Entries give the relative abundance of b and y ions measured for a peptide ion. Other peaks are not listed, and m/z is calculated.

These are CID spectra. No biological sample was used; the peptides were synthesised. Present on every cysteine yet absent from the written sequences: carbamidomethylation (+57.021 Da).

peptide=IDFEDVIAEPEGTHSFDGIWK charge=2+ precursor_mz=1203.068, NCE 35
503.298 (9) y_4
505.229 (1) b_4
574.280 (2) y_10++
618.325 (1) y_5
620.256 (3) b_5
687.328 (2) y_12++
719.325 (12) b_6
765.393 (2) y_6
787.368 (2) y_14++
820.876 (2) b_15++
832.409 (6) b_7
843.910 (2) y_15++
852.425 (6) y_7
893.444 (5) y_16++
894.410 (1) b_16++
903.446 (5) b_8
950.957 (5) y_17++
989.484 (5) y_8
1015.479 (3) y_18++
1032.488 (11) b_9
1036.976 (1) b_19++
1089.013 (17) y_19++
1090.532 (5) y_9
1129.541 (3) b_10
1146.526 (1) y_20++
1147.553 (11) y_10
1276.596 (2) y_11
1373.648 (100) y_12
1502.691 (22) y_13
1553.712 (3) b_14
1573.728 (37) y_14
1640.744 (2) b_15
1686.812 (13) y_15
1785.881 (2) y_16
1787.812 (2) b_16
1902.839 (8) b_17

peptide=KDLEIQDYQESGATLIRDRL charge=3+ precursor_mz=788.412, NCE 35
244.129 (3) b_2
288.203 (7) y_2
336.711 (2) y_5++
357.213 (3) b_3
486.256 (3) b_4
551.322 (12) y_10++
599.340 (6) b_5
615.844 (2) y_11++
631.799 (1) b_10++
679.873 (4) y_12++
727.398 (3) b_6
739.344 (3) b_13++
761.405 (67) y_13++
818.918 (25) y_14++
842.425 (11) b_7
882.947 (58) y_15++
939.489 (64) y_16++
1004.011 (41) y_17++
1005.489 (16) b_8
1014.605 (1) y_9
1038.516 (18) b_18++
1060.553 (62) y_18++
1101.637 (2) y_10
1118.066 (100) y_19++
1133.547 (1) b_9
1262.590 (2) b_10

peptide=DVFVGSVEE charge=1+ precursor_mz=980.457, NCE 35
362.171 (7) b_3
461.239 (13) b_4
463.203 (2) y_4
518.261 (13) b_5
520.225 (24) y_5
605.293 (29) b_6
619.293 (60) y_6
704.361 (96) b_7
766.362 (62) y_7
833.404 (100) b_8

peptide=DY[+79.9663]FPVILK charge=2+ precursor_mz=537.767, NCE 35
260.197 (14) y_2
359.064 (78) b_2
373.281 (16) y_3
472.349 (4) y_4
480.254 (1) y_7++
506.132 (33) b_3
569.402 (71) y_5
603.185 (2) b_4
702.253 (12) b_5
716.471 (100) y_6
815.338 (18) b_6
928.422 (9) b_7

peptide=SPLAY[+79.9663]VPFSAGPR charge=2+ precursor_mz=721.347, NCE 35
272.172 (1) y_2
298.176 (11) b_3
329.193 (5) y_3
369.213 (11) b_4
400.230 (3) y_4
487.262 (10) y_5
572.763 (3) y_10++
612.243 (29) b_5
629.305 (31) y_11++
634.331 (4) y_6
677.831 (10) y_12++
711.311 (38) b_6
731.383 (100) y_7
808.364 (2) b_7
830.452 (40) y_8
955.432 (5) b_8
1042.464 (2) b_9
1073.482 (48) y_9
1113.502 (3) b_10
1144.519 (39) y_10
1170.523 (1) b_11
1257.603 (8) y_11

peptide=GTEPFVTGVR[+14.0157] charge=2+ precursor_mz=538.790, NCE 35
159.076 (1) b_2
189.135 (2) y_1
288.203 (9) y_2
345.224 (11) y_3
346.708 (2) y_6++
395.235 (63) y_7++
446.272 (29) y_4
459.756 (28) y_8++
510.280 (5) y_9++
532.240 (2) b_5
545.341 (7) y_5
631.309 (17) b_6
692.409 (4) y_6
732.356 (8) b_7
789.378 (100) b_8
888.446 (2) b_9
918.504 (3) y_8